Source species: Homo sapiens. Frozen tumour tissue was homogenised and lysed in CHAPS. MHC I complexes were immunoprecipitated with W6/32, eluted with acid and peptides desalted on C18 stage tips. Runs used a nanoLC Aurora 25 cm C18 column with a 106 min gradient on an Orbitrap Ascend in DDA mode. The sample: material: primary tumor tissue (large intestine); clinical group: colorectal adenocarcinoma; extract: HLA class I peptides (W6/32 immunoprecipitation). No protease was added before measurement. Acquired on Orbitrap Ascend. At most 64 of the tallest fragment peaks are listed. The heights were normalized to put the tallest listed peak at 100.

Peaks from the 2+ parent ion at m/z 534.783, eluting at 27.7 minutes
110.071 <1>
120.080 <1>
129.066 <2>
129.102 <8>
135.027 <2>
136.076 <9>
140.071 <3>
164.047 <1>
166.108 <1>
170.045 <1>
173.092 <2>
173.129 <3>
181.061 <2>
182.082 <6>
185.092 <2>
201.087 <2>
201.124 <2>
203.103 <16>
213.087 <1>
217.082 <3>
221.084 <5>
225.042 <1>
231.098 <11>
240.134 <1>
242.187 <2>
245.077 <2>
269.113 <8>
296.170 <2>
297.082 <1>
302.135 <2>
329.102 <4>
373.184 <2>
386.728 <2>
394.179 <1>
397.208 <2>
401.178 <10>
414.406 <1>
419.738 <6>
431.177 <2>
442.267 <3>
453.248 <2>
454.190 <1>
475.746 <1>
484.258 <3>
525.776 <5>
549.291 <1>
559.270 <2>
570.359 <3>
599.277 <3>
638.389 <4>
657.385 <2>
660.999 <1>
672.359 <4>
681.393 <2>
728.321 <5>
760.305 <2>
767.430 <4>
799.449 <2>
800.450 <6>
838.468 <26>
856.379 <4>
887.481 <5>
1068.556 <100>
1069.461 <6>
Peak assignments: 136.076 -> immonium Y; 182.082 -> y_1; 203.103 -> a_2; 213.087 -> b_2-H2O; 231.098 -> b_2; 269.113 -> y_2; 302.135 -> b_3; 397.208 -> y_3; 419.738 -> y_7++; 431.177 -> b_4; 442.267 -> int. AEKL; 475.746 -> y_8-NH3++; 484.258 -> y_8++; 525.776 -> parent-H2O++; 559.270 -> b_5; 638.389 -> y_5; 672.359 -> b_6; 767.430 -> y_6; 800.450 -> b_7; 838.468 -> y_7; 887.481 -> b_8; 1068.556 -> parent
Candidates, best first:
  TEAEKLKSY - 99%
PTMs: none
Intensity explained: 68%
Cleavages seen: 8 of 8
Source protein: Protein lin-9 homolog (LIN9, Q5TKA1)
Position in protein: 368-376
Organism: Homo sapiens
Neutral mass: 1067.551 Da
Residues whose order the peaks leave open: none